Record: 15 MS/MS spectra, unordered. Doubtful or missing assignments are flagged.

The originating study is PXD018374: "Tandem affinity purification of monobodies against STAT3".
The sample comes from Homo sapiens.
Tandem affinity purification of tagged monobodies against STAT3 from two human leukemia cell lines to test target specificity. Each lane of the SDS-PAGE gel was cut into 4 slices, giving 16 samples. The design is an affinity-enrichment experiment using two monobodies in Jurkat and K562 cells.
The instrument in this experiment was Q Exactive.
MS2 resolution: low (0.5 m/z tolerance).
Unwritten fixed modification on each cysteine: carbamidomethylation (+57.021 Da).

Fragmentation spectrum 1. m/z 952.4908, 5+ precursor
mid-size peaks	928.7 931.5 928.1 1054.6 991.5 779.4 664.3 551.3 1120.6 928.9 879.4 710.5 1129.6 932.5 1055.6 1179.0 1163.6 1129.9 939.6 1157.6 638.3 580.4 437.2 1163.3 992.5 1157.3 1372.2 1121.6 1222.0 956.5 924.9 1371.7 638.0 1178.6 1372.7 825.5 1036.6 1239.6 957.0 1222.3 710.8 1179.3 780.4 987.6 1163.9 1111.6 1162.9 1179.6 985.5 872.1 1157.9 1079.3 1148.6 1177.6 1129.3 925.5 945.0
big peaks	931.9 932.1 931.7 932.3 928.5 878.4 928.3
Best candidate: none found

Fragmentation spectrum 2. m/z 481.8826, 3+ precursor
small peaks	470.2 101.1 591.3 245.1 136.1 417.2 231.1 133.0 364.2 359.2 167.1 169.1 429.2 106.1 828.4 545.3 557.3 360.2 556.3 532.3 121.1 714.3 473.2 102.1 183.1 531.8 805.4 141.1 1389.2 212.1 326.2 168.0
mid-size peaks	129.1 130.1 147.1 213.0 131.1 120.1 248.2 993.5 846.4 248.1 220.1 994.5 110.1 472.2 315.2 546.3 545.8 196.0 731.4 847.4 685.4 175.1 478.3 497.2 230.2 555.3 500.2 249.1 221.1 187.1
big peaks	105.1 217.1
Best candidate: no peptide assigned

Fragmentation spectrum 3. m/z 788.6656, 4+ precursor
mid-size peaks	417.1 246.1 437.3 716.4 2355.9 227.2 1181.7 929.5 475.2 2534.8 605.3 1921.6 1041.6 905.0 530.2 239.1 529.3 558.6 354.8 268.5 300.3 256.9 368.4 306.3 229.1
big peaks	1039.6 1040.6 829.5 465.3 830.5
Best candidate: none found

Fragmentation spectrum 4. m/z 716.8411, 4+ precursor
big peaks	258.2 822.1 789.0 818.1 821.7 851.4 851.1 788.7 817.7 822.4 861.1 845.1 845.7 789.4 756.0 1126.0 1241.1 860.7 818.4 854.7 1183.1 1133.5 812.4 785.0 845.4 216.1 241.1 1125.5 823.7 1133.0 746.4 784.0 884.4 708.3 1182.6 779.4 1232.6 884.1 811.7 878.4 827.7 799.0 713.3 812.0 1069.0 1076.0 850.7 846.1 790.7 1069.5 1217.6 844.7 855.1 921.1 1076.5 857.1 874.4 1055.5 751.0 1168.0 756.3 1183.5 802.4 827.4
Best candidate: unassigned

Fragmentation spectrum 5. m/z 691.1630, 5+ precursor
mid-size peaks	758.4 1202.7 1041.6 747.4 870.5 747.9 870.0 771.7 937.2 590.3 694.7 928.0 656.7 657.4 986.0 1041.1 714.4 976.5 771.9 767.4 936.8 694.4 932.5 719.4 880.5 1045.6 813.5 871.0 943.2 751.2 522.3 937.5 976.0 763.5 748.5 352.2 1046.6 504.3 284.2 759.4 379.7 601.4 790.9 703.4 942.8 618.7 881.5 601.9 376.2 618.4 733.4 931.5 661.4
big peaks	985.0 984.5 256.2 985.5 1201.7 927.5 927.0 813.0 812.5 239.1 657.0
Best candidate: unidentified

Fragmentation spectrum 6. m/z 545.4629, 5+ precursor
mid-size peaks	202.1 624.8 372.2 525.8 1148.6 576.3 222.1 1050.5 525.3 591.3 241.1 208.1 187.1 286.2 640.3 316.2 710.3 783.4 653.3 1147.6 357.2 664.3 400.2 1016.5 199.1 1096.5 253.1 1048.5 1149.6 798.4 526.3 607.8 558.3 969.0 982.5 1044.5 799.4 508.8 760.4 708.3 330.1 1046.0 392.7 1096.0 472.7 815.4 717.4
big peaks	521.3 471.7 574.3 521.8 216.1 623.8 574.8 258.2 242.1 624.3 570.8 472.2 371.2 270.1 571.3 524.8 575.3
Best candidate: no peptide assigned

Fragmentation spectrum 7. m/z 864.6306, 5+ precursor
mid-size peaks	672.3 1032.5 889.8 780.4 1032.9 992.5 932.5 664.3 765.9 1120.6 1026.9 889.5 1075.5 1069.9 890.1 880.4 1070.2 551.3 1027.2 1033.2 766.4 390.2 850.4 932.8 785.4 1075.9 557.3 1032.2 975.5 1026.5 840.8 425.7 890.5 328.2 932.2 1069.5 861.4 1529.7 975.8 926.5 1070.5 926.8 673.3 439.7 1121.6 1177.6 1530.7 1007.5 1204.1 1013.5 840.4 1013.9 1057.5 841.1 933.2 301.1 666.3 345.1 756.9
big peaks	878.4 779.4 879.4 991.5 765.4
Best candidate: no confident match

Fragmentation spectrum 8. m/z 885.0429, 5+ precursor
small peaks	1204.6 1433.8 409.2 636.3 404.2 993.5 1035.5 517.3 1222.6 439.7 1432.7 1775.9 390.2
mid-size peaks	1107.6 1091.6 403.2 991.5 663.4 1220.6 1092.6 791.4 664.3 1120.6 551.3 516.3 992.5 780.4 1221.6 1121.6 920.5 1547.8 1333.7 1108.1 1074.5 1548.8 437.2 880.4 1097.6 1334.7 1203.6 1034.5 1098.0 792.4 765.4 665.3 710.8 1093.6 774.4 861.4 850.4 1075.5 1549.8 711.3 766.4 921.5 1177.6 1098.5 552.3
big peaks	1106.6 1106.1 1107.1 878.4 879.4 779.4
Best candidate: not identified

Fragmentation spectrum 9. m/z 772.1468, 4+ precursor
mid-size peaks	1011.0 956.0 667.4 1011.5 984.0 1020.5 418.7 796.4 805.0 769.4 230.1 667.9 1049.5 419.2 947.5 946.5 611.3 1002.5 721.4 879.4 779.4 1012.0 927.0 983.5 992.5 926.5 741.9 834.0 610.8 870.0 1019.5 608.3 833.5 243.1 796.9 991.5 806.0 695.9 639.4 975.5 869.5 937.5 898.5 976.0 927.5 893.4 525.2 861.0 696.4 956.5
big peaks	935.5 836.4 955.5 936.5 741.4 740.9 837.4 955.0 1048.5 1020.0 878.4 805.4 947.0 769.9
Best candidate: none found

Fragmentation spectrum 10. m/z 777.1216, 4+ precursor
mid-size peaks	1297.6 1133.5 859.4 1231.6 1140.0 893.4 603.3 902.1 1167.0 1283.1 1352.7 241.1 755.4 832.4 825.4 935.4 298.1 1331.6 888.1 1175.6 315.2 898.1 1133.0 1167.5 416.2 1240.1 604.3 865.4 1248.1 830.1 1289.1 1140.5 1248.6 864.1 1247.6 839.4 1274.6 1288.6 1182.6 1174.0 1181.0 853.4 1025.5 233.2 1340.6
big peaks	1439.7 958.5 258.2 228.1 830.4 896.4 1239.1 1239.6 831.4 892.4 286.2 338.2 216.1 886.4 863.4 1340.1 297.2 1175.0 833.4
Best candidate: unassigned

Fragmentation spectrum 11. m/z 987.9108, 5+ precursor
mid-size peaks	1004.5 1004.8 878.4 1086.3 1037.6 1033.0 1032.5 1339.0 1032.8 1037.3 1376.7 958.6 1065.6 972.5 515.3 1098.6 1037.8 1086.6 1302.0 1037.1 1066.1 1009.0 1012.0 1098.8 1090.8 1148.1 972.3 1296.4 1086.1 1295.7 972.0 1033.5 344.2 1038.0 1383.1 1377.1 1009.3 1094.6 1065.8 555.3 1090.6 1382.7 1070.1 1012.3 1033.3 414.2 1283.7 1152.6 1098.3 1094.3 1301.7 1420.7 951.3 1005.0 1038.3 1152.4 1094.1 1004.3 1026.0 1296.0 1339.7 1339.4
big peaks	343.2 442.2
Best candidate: no reliable match

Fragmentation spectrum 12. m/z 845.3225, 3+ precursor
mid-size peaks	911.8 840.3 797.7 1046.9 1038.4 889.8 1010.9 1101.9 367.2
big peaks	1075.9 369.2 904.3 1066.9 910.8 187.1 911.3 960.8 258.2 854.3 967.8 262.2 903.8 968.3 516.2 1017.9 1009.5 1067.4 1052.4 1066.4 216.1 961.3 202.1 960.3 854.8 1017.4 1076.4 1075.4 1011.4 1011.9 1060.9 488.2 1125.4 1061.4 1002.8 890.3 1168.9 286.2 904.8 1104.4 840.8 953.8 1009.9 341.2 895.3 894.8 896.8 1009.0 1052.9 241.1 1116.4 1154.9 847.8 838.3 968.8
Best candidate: unidentified

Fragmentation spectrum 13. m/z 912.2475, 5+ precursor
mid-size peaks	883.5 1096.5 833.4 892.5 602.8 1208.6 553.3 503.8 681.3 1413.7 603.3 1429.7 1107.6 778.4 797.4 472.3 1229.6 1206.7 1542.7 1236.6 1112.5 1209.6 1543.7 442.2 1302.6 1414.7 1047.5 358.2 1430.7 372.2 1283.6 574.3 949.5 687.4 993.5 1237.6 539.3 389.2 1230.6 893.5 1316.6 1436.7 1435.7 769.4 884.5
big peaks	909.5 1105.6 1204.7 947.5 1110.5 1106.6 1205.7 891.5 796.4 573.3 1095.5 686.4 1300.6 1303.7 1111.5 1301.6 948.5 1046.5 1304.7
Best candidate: unidentified

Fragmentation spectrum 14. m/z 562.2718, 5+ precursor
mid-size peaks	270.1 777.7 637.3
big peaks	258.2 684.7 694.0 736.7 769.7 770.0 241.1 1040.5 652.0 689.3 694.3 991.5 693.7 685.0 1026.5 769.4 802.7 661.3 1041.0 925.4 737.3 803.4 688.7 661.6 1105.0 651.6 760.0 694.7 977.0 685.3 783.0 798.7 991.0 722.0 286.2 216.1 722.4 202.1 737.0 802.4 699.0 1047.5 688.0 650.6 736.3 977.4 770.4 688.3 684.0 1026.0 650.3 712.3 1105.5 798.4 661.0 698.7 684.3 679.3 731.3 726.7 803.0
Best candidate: no reliable match

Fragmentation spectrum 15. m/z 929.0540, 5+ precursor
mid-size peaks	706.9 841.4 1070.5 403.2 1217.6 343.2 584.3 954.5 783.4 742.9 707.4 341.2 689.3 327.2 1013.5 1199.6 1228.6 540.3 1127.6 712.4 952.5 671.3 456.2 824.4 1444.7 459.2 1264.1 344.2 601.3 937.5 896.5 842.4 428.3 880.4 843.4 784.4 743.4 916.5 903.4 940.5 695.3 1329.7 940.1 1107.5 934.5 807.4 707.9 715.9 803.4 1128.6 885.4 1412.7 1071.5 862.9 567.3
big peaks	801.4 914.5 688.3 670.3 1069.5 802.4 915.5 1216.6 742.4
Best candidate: no peptide assigned